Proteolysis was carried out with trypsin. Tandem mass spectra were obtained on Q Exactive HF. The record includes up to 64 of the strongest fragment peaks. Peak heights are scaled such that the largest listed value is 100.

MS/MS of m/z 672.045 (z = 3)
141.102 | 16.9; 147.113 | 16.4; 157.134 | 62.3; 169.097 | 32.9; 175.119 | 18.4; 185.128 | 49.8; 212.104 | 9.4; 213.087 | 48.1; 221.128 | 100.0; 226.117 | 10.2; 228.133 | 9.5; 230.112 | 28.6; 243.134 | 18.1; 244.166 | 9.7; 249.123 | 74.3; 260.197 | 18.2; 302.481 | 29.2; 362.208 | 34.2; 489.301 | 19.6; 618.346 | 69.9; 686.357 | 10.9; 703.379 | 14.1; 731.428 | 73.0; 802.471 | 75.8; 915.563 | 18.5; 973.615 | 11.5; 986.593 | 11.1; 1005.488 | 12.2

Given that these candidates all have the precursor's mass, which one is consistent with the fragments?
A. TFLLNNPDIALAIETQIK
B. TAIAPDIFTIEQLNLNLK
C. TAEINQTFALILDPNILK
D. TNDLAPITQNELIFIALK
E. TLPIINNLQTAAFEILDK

A; TFLLNNPDIALAIETQIK.

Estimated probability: 99%
What each peak is:
221.13,a2
802.47,y7
249.12,b2
731.43,y6
618.35,y5
157.13,int IA-CO
185.13,int IA
213.09,int PD
362.21,b3
230.11,int TQ
489.30,y4
260.20,y2
243.13,int IE
147.11,y1
703.38,b6
986.59,y9
686.36,b6-NH3
228.13,int LN
212.10,int NP